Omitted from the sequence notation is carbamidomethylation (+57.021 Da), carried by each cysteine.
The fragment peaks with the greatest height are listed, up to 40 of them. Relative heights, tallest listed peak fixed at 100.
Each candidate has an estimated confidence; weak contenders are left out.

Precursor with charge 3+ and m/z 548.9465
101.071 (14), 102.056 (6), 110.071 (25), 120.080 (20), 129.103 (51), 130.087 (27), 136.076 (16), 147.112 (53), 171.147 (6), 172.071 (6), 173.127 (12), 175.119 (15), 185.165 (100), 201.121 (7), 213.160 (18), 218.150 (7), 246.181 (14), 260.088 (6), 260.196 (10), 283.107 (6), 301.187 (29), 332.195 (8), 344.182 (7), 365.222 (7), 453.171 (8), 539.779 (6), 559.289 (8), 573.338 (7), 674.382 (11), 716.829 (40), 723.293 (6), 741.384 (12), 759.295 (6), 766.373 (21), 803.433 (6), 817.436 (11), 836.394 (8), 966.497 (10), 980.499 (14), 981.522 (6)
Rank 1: IVGEEHYE[+14.0157]TAQQVK - 0.85; another sequence or form - 0.15
PTMs: methylation on E8
Calculated monoisotopic mass: 1643.8155 Da
Protein: ATP synthase subunit beta, chloroplastic (atpB, P19366)
Location: 379-392
Protein's organism: Arabidopsis thaliana
Observed mass: 1643.818 Da
Annotation: 185.165 a2, 147.112 y1, 129.103 y1-H2O, 716.829 y12++, 130.087 y1-NH3, 110.071 imm(H), 766.373 y13++, 213.160 b2, 136.076 imm(Y), 980.499 y8, 246.181 y2, 101.071 imm(Q), 674.382 y6, 817.436 y7, 453.171 int. GEEH, 559.289 y9++, 573.338 y5, 102.056 imm(E)

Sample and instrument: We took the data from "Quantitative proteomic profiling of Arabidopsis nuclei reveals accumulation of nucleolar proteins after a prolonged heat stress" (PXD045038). The specimen is from Arabidopsis thaliana. Sample conditions: strain: Col-0; material: seedling nuclei; time: 15-day-old seedlings; medium: MS medium with 1% sucrose; extract: nuclear protein extract. Protease used: trypsin. The data come from Q Exactive Plus.